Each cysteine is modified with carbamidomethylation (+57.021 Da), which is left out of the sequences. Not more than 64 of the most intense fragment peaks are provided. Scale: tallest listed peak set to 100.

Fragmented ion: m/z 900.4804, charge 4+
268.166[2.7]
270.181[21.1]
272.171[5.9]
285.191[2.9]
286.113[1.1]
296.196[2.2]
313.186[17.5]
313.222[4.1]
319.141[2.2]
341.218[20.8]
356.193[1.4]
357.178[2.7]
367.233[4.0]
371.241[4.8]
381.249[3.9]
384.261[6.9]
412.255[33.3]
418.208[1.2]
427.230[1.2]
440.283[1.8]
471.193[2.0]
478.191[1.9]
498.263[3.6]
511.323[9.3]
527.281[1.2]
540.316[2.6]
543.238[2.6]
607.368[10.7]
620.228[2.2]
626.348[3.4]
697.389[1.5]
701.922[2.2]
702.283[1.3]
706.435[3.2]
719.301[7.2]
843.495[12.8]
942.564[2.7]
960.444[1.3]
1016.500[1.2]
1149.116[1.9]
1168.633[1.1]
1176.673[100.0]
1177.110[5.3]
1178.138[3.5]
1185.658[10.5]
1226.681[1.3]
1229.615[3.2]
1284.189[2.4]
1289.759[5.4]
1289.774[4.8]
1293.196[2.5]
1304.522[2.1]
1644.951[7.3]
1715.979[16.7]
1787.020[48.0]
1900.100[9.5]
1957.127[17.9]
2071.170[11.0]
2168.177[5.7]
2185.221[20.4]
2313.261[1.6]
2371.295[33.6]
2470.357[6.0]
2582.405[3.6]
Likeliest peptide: AVVAAVDADGFNVGQNNGIAANQIIPHVHVHVVPR (firm)
Mods: none | Matched intensity: 80% | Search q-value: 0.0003 | Organism: Nitrososphaera viennensis | Neutral mass: 3597.892 Da
Interpreted peaks:
m/z 1176.673: y10
m/z 1787.020: y16
m/z 412.255: b5
m/z 270.181: b3
m/z 341.218: b4
m/z 2185.221: y20
m/z 1957.127: y18
m/z 313.186: GIAA internal
m/z 1715.979: y15
m/z 843.495: y7
m/z 2071.170: y19
m/z 607.368: y5
m/z 1185.658: y22++
m/z 1900.100: y17
m/z 511.323: b6
m/z 1644.951: y14
m/z 384.261: a5
m/z 272.171: y2
m/z 2168.177: y20-NH3
m/z 1289.759: y11
m/z 371.241: y3
m/z 313.222: a4
m/z 626.348: b7
m/z 1229.615: b13
m/z 706.435: y6
m/z 942.564: y8
m/z 357.178: AAVD internal
m/z 540.316: y9++
m/z 319.141: GFN internal
m/z 701.922: y12++
m/z 296.196: VVP internal
m/z 2313.261: y21
m/z 697.389: b8
m/z 356.193: NQI internal
m/z 1226.681: y23-NH3++
m/z 427.230: ANQI internal
m/z 418.208: GFNV internal
m/z 1016.500: b11
m/z 286.113: NNG internal

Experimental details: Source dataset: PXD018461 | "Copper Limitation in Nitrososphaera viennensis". This sample is of Nitrososphaera viennensis EN76 origin. The sample: strain: EN76; material: cells; treatment: copper limitation (TETA chelator); time: 13 days; extract: TRIzol protein extract. The proteins were cleaved with trypsin. The measurements were made on Q Exactive Plus. The software merged each recognised isotope cluster into one peak at charge 1.